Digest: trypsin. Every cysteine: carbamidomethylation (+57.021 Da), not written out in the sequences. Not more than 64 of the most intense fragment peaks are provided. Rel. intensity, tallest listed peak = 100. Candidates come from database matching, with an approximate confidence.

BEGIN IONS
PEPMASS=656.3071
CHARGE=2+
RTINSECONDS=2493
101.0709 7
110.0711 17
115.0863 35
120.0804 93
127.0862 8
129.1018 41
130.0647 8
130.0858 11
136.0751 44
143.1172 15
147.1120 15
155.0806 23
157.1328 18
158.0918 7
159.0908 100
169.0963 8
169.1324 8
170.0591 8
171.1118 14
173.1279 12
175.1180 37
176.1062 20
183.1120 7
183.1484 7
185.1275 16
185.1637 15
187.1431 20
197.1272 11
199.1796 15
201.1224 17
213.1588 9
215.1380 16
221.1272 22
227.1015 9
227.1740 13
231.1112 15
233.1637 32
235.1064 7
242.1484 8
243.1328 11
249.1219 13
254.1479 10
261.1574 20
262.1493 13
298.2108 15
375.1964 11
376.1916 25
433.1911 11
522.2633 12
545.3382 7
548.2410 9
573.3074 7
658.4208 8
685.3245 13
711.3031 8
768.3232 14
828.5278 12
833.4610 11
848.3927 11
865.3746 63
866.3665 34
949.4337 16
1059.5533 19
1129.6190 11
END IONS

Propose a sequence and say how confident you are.
FLWPGYGDNSR
Conf.: 99%

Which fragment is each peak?
175.1180,y_1
262.1493,y_2
376.1916,y_3
548.2410,y_5
711.3031,y_6
768.3232,y_7
865.3746,y_8
433.1911,y_8++
261.1574,b_2
158.0918,y_1-NH3
233.1637,a_2
127.0862,internal PG-CO
155.0806,internal PG
120.0804,Imm-F
136.0751,Imm-Y
159.0908,Imm-W

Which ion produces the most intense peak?
The peak at m/z 159.0908 is Imm-W: the immonium ion of tryptophan.

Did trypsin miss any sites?
Missed sites: 0.

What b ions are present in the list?
b2.

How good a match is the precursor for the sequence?
Since the calculated m/z is 656.3095, the error works out to -3.6 ppm.